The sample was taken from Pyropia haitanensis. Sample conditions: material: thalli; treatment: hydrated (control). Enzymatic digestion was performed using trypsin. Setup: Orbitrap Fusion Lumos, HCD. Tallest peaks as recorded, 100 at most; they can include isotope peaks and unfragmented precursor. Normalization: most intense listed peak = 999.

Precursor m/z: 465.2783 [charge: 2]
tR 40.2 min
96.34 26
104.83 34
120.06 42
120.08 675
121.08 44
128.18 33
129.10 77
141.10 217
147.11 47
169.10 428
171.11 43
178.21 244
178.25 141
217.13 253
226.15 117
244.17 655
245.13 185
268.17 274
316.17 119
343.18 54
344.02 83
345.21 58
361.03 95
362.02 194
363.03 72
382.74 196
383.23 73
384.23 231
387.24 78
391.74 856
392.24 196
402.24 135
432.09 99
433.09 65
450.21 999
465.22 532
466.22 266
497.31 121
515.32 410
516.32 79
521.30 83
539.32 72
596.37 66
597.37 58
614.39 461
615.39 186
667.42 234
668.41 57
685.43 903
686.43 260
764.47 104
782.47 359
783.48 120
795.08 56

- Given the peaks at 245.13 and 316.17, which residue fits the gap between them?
  Measured gap 71.04 versus residue mass 71.04: a match to alanine (A).

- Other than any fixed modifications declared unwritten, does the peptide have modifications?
  None to report.

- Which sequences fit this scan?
  FPAVIGTPK
Match probability: 0.99

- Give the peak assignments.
  685.43,y7
391.74,y8^2
120.08,imm F
244.17,y2
614.39,y6
169.10,int PA
515.32,y5
782.47,y8
268.17,int PAV
686.43,y7 iso1
217.13,a2
667.42,y7-H2O
384.23,y4-H2O
141.10,int PA-CO
382.74,y8-H2O^2
615.39,y6 iso1
245.13,b2
402.24,y4
497.31,y5-H2O
783.48,y8 iso1
316.17,b3
226.15,y2-H2O
764.47,y8-H2O
516.32,y5 iso1
129.10,y1-H2O
383.23,y8-NH3^2
539.32,int PAVIGT
596.37,y6-H2O
345.21,y3
668.41,y7-NH3
147.11,y1
121.08,imm F iso1
171.11,int AV

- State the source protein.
  Uncharacterized protein (I4F81_003583, A0ACC3BU08, Pyropia yezoensis), residues 302 to 310 (not unique: other genes encoding it, 5).

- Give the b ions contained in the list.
  b2 and b3.

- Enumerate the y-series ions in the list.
  y1, y2, y3, y4, y5, y6, y7 and y8.

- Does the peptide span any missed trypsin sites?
  Count: 0.